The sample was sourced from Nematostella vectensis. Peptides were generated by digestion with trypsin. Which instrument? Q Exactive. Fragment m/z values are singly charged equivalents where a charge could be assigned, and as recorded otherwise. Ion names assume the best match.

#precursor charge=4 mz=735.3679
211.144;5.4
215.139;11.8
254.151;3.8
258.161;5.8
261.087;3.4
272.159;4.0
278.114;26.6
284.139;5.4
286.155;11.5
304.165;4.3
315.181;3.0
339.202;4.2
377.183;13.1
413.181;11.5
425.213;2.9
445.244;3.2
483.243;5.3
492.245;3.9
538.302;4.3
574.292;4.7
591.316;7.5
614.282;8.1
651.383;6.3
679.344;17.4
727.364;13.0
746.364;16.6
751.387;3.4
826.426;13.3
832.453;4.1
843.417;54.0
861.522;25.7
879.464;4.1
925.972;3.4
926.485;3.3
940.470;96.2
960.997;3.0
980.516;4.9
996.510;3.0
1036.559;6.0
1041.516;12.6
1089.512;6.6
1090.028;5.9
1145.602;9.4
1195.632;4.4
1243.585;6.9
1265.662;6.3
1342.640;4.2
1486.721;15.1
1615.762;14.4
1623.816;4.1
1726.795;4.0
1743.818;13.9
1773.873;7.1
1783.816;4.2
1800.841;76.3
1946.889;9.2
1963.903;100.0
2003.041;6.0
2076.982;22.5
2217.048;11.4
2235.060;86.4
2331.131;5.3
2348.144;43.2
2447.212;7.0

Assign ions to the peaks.
483.243 is y4, 614.282 is y5, 727.364 is y6, 826.426 is y7, 1145.602 is y9, 679.344 is y11^2, 1486.721 is y12, 1615.762 is y13, 1743.818 is y14, 1800.841 is y15, 1963.903 is y16, 2076.982 is y17, 1089.512 is y18^2, 2235.060 is y19, 2348.144 is y20, 2447.212 is y21, 215.139 is b2, 492.245 is b4, 591.316 is b5, 1195.632 is b11, 1726.795 is y14-NH3, 1783.816 is y15-NH3, 1946.889 is y16-NH3, 2217.048 is y19-H2O, 2331.131 is y20-NH3, 574.292 is b5-NH3, 254.151 is int IGT-H2O, 272.159 is int IGT, 278.114 is int YN, 377.183 is int YNV

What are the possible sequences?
{"TIYNVIGTIYGQEEPDRYVLMGNHR": 0.99}

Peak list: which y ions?
y4, y5, y6, y7, y9, y11, y12, y13, y14, y15, y16, y17, y18, y19, y20 and y21.

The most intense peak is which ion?
m/z 1963.903 is identified as y16, representing the last 16 residues (YGQEEPDRYVLMGNHR), charge 1+.

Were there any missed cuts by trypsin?
1, located after R17.

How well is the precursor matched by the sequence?
The computed m/z is 735.3684; the error is therefore -0.6 ppm.